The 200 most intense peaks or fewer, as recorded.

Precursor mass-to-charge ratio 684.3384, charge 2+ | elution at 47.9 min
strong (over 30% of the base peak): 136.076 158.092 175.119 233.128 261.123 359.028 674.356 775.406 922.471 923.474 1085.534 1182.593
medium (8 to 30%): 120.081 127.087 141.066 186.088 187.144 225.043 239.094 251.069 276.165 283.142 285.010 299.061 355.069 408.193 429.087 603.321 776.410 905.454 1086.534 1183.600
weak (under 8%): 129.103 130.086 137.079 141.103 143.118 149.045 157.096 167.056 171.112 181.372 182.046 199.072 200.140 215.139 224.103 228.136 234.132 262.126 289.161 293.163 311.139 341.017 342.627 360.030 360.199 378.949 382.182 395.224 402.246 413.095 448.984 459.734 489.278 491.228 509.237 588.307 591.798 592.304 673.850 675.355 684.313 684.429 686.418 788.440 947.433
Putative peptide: NAPYFTANSNIR
Estimated probability: 0.99
Next best: none close
Elemental formula: C60H90N18O19
Calculated monoisotopic mass: 1366.6630 Da
Precursor mass error: -0.5 ppm
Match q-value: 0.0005
Observed mass: 1366.662 Da
Explained peaks: 175.119 is y(1) | 402.246 is y(3) | 489.278 is y(4) | 603.321 is y(5) | 674.356 is y(6) | 775.406 is y(7) | 922.471 is y(8) | 1085.534 is y(9) | 1182.593 is y(10) | 591.798 is y(10)(2+) | 186.088 is b(2) | 283.142 is b(3) | 905.454 is y(8)-NH3 | 158.092 is a(2) | 200.140 is internal NI-CO | 228.136 is internal NI | 233.128 is internal PY-CO | 261.123 is internal PY | 311.139 is internal YF | 408.193 is internal PYF | 509.237 is internal PYFT | 120.081 is Imm-F | 136.076 is Imm-Y | 137.079 is Imm-Y+i | 234.132 is internal PY-CO+i | 262.126 is internal PY+i | 592.304 is y(10)(2+)+i | 675.355 is y(6)+i | 776.410 is y(7)+i | 923.474 is y(8)+i | 1086.534 is y(9)+i | 1183.600 is y(10)+i

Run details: Digested with trypsin.